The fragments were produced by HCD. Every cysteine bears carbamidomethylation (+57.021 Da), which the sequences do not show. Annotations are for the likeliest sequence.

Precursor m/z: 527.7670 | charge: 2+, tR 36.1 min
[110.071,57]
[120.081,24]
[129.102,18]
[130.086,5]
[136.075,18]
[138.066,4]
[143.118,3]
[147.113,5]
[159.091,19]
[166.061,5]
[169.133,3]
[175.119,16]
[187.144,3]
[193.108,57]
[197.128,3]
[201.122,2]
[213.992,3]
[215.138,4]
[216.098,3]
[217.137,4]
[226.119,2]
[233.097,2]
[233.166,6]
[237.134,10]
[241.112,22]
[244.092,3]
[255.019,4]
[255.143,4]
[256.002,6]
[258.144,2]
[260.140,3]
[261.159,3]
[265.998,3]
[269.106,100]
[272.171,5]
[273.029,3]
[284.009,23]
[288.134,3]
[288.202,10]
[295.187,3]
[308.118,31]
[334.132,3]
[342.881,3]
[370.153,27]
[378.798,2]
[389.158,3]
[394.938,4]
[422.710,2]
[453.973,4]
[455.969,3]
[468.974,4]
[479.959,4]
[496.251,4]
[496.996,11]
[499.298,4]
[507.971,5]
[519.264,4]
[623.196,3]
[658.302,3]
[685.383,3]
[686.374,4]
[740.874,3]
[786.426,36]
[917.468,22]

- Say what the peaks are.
  269.106 (b2) | 110.071 (immonium H) | 786.426 (y6) | 370.153 (b3) | 241.112 (a2) | 917.468 (y7) | 159.091 (immonium W) | 175.119 (y1) | 272.171 (y2) | 499.298 (y4) | 255.143 (y2-NH3) | 685.383 (y5) | 288.134 (internal TW) | 260.140 (internal TW-CO) | 226.119 (internal QP) | 233.097 (internal MT)

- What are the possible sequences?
  HMTWVQPR (0.99)

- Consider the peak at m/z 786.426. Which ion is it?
  m/z 786.426 is due to y6, that is, the last 6 residues (TWVQPR), charge 1+.

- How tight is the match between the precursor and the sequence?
  The calculated m/z comes out at 527.7662, for an error of +1.5 ppm.